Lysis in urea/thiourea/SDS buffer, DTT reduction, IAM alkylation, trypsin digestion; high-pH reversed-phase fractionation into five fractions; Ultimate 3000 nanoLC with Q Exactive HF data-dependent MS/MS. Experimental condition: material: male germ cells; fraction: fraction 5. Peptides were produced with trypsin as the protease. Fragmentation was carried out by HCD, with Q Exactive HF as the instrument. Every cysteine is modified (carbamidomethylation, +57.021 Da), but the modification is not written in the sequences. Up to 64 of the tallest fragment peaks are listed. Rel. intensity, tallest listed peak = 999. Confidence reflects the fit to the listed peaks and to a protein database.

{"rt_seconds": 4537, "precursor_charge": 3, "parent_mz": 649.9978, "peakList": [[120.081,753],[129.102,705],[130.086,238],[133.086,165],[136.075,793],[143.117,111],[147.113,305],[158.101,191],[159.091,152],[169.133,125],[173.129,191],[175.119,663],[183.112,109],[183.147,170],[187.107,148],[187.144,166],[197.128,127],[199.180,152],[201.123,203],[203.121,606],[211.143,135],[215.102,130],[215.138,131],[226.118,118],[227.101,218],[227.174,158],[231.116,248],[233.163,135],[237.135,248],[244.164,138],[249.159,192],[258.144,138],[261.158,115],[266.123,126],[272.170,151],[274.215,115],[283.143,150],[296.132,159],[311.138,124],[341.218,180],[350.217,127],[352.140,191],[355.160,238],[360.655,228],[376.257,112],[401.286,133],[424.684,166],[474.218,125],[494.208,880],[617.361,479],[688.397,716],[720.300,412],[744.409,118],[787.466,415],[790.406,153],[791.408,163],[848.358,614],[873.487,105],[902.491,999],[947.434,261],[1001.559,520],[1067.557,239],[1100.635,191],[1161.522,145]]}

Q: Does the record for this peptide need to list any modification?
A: No modifications to list.

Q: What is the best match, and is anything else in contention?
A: HQNNPEQVVDVASELLR
Probability correct: 0.99

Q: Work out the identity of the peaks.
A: 175.119 -> y1; 401.286 -> y3; 617.361 -> y5; 688.397 -> y6; 787.466 -> y7; 902.491 -> y8; 1001.559 -> y9; 1100.635 -> y10; 266.123 -> b2; 494.208 -> b4; 296.132 -> b5 2+; 720.300 -> b6; 360.655 -> b6 2+; 848.358 -> b7; 424.684 -> b7 2+; 947.434 -> b8; 474.218 -> b8 2+; 1161.522 -> b10; 352.140 -> b6-NH3 2+; 187.107 -> internal VD-CO; 199.180 -> internal LL-CO; 215.102 -> internal VD; 227.101 -> internal PE; 227.174 -> internal LL; 258.144 -> internal VAS; 355.160 -> internal PEQ

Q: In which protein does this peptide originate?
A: Importin-4 (Ipo4, Q8VI75), residues 1010 to 1026.